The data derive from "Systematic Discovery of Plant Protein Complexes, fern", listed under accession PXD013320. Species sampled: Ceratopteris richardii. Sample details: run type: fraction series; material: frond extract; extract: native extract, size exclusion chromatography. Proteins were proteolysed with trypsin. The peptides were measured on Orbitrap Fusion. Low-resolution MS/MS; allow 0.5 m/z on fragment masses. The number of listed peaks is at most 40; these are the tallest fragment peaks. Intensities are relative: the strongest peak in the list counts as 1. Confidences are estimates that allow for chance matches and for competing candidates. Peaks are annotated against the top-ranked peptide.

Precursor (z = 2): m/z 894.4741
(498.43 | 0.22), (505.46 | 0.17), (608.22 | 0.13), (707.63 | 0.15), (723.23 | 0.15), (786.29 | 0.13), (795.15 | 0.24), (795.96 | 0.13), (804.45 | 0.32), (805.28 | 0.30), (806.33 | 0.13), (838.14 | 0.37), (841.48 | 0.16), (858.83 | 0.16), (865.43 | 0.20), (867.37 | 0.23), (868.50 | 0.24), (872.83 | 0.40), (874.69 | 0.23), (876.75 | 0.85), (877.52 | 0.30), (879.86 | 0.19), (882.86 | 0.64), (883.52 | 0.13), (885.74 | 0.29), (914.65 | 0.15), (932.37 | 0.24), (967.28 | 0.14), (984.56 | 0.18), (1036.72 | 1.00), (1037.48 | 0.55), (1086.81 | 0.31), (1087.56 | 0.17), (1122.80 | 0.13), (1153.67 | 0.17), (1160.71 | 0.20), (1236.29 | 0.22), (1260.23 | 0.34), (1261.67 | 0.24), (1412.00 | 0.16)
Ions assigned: 505.46 y(5); 804.45 y(8) +GEL; 932.37 y(9) +Q; 838.14 y(16)^2+; 984.56 b(9); 786.29 y(8)-18; 1153.67 b(11)-17; 885.74 precursor-18^2+
Best match: IATEITNLQGELSDVGK (90%)
Modified residues: none
Chemical formula: C76H130N20O29
Calculated mass: 1786.9313 Da
Precursor mass error: +1.3 ppm
Cleavages seen: 4 of 16
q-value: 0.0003
Protein: MAR-binding filament-like protein 1-1 (KP509_13G008800, A0A8T2TB78)
Location: 801-817
Precursor neutral mass: 1786.934 Da